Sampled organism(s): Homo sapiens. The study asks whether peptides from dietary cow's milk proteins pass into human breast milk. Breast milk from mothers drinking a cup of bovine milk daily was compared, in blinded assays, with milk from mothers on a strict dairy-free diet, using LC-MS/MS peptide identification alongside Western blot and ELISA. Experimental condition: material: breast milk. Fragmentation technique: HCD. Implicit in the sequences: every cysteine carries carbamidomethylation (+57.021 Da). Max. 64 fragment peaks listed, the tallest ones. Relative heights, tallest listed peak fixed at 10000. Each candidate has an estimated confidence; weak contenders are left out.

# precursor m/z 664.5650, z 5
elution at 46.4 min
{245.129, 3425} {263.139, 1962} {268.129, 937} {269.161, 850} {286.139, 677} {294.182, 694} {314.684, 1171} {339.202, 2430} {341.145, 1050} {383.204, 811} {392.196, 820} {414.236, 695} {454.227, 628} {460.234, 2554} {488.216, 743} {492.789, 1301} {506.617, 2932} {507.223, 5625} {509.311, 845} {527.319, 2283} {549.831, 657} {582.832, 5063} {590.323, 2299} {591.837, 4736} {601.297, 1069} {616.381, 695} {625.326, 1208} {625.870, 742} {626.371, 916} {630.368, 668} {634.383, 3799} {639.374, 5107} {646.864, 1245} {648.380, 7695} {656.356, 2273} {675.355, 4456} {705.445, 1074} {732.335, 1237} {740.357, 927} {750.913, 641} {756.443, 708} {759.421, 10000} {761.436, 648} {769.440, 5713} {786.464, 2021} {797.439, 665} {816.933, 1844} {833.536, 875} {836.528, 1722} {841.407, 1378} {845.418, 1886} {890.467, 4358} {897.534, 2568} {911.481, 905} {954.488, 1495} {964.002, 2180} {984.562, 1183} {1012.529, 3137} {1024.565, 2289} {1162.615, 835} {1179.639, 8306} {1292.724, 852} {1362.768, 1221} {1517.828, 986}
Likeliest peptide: GRVM[Oxidation]PVLKSPTIPFFDPQIPKLTDLENLH (almost certain, 99%)
Modified residues: oxidation on M4 | Calculated mass: 3317.7846 Da | Mass error: +1.2 ppm | Matched intensity: 80% | Protein match: Beta-casein (CSN2, P05814) | Protein's organism: Homo sapiens | Residues the ladder does not order: G1-M4, P5-V6, P10-T11, P17-Q18, P20-K21, L25-E26, L28-H29
Fragment assignments:
- y(13)^2, 759.421
- y(10), 1179.639
- b(12)^2, 648.380
- b(7), 769.440
- internal PFFD, 507.223
- b(12)-H2O^2, 639.374
- b(11)-H2O^2, 582.832
- b(11)^2, 591.837
- y(17)^3, 675.355
- y(15)^2, 890.467
- internal PF, 245.129
- y(17)^2, 1012.529
- y(13)^3, 506.617
- b(8), 897.534
- b(4), 460.234
- internal PQI, 339.202
- y(10)^2, 590.323
- b(6), 656.356
- y(16)^2, 964.002
- y(14)^2, 816.933
- y(8), 954.488
- y(7), 841.407
- b(9)^2, 492.789
- y(11)^2, 646.864
- internal PFFDPQ, 732.335
- y(5), 625.326
- b(9), 984.562
- b(7)-CH4SO, 705.445
- internal DPQ, 341.145
- y(13), 1517.828
- internal SPT-H2O, 268.129
- y(6), 740.357
- b(8)-CH4SO, 833.536
- y(11), 1292.724
- y(2), 269.161
- y(10)-NH3, 1162.615
- internal PFF, 392.196
- y(3), 383.204
- internal FDPQ, 488.216
- internal KSPT, 414.236
- internal SPT, 286.139
- b(14)-H2O^2, 761.436
- y(13)-NH3^2, 750.913
- internal DPQI, 454.227